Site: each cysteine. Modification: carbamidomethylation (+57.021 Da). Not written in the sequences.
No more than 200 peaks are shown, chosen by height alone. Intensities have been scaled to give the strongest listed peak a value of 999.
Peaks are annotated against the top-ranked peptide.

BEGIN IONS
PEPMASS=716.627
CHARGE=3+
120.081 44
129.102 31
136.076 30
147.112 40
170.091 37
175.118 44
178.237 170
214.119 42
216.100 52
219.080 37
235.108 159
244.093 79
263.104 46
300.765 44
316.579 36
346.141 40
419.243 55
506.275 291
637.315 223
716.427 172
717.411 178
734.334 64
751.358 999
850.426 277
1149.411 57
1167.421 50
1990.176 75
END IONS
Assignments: y1+ +R = 175.118 | y3+ +LM = 419.243 | y4+ +S = 506.275 | y5+ +M = 637.315 | y6+ +N = 751.358 | y7+ +V = 850.426 | b2+ +DF = 263.104 | y6-NH3+ = 734.334 | b3-H2O+ = 346.141 | a2+ = 235.108 | int(VN) = 214.119 | int(MS) = 219.080 | int(QD) = 244.093 | imm(F) = 120.081
Candidate peptides:
  DFTNSQDDEDMVNMSLMR (0.90)
Mods: none | Chemical formula: C85H134N24O35S3 | Bond coverage: 7 of 17 | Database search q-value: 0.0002 | Protein's organism: Trichoplusia ni | Precursor neutral mass: 2146.859 Da

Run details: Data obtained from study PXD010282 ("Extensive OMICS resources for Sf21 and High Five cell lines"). Organisms in this study: Spodoptera frugiperda and Trichoplusia ni. Conditions of this sample: strain: High Five; material: cells; extract: tryptic peptides, high pH reversed-phase prefractionated; method: MaxQuant Andromeda peak list, HCD FTMS. The protease used was trypsin. Processing: isotope clusters collapsed and converted to charge 1; other peaks left as measured.